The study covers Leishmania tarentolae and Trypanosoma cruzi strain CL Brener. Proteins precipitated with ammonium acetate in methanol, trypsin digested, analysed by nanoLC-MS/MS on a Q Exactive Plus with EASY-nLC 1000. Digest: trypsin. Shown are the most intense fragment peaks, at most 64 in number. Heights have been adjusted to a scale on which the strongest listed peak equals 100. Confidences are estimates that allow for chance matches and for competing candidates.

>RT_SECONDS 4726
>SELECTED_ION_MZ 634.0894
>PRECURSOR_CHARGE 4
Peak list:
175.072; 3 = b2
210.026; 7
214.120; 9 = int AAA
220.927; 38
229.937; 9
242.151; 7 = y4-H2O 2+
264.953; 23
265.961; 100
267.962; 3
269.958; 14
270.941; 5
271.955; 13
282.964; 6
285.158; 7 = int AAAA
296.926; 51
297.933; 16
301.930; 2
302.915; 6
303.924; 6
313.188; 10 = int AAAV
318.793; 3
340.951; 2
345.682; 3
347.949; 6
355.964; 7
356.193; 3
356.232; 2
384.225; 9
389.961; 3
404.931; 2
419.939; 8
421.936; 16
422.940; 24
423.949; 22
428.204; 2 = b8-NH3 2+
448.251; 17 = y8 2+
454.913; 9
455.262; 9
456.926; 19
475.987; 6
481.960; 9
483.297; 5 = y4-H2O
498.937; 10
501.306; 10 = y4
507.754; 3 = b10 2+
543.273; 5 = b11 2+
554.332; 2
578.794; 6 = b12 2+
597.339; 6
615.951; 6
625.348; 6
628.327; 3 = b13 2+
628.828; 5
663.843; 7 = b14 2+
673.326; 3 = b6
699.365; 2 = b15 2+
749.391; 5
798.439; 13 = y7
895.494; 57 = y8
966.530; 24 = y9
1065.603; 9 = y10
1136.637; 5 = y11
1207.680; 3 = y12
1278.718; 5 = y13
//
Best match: SSQKNQQAAAAAVAAAVAPPAEPEKK
Confidence in the match: confident, 99%
PTMs: none
Chemical formula: C108H181N33O37
Monoisotopic mass: 2532.3296 Da
Mass error: -0.4 ppm
Explained intensity: 30%
Bonds covered: 13 of 25
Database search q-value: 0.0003
Species: Trypanosoma cruzi
Precursor neutral mass: 2532.328 Da